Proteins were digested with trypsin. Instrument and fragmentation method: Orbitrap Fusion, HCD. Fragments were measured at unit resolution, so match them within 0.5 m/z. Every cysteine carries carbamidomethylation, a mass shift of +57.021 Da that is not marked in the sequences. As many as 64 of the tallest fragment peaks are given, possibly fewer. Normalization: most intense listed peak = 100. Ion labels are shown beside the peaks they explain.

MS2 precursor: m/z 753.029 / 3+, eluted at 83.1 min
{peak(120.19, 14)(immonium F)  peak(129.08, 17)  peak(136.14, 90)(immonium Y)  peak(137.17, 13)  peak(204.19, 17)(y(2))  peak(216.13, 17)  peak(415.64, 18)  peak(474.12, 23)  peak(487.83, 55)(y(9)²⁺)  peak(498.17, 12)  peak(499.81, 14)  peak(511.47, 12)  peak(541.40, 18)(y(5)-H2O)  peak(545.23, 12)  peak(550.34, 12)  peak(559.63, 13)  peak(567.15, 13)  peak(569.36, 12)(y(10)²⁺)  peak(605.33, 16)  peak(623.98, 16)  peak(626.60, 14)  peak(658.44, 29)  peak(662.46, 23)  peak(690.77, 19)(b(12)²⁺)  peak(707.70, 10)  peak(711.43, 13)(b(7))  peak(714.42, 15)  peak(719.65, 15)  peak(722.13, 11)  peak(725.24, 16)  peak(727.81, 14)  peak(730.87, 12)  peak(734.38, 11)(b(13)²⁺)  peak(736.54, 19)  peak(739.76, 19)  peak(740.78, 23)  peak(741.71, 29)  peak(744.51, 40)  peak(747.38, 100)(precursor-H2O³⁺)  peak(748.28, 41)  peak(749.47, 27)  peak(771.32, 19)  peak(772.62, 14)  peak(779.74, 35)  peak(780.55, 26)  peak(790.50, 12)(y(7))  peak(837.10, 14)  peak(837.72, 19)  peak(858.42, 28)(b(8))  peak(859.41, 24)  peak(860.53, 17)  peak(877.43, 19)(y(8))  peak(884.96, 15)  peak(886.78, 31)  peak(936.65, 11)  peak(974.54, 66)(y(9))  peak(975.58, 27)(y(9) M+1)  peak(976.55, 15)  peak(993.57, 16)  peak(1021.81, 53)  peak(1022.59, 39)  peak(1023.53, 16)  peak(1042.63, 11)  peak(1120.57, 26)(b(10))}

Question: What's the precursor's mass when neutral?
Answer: 2256.065 Da, obtained as 3 × (m/z − 1.00728).

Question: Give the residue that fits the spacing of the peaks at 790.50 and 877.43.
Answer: The step is 86.93; serine (S) has residue mass 87.03 and matches it.

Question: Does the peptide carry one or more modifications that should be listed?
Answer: Negative.

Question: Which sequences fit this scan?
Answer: CPVPEGAFYVYPSCAELIGK (0.98)